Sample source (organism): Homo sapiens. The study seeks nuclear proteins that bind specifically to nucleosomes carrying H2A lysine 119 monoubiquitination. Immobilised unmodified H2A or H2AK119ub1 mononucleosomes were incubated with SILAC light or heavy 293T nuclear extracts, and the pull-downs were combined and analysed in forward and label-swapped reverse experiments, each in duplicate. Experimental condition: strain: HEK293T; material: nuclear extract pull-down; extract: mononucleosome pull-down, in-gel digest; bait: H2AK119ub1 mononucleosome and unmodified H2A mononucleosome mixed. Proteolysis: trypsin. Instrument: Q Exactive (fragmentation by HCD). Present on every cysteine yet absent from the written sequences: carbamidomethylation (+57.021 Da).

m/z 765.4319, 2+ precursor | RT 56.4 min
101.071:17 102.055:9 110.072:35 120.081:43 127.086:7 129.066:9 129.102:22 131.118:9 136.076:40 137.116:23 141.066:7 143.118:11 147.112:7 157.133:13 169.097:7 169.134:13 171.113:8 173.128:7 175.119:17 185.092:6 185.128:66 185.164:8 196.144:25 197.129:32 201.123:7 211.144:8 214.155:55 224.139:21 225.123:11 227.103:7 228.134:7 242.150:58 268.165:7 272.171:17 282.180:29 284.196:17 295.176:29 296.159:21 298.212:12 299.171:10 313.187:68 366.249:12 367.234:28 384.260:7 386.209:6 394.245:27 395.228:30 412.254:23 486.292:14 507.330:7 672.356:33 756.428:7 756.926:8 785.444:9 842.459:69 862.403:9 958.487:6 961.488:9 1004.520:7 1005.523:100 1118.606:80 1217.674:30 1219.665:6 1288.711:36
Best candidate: QLAVIYGIGETTVR[Label:13C(6)15N(4)]
ID confidence: 99%
Elemental formula: C62[13C]6H114N14[15N]4O21
Share of listed intensity explained: 69%
Backbone bonds with an ion: 10 of 13
Protein match: Jerky protein homolog-like (JRKL, Q9Y4A0)
Peak assignments: a1 (101.071), immonium E (102.055), immonium Y (136.076), AV-CO internal (143.118), AV internal (171.113), TV-CO internal (173.128), y1 (185.128), TV internal (201.123), a2 (214.155), b2-H2O (224.139), b2-NH3 (225.123), GIG internal (228.134), b2 (242.150), y2 (284.196), b3-H2O (295.176), b3-NH3 (296.159), b3 (313.187), y3-H2O (367.234), a4 (384.260), b4-H2O (394.245), b4-NH3 (395.228), b4 (412.254), y4 (486.292), b5-H2O (507.330), y6 (672.356), p-H2O^2+ (756.428), p-H2O^2+ isotope (756.926), y7 (785.444), y8 (842.459), y9 (1005.523), y10 (1118.606), y11 (1217.674), y12 (1288.711)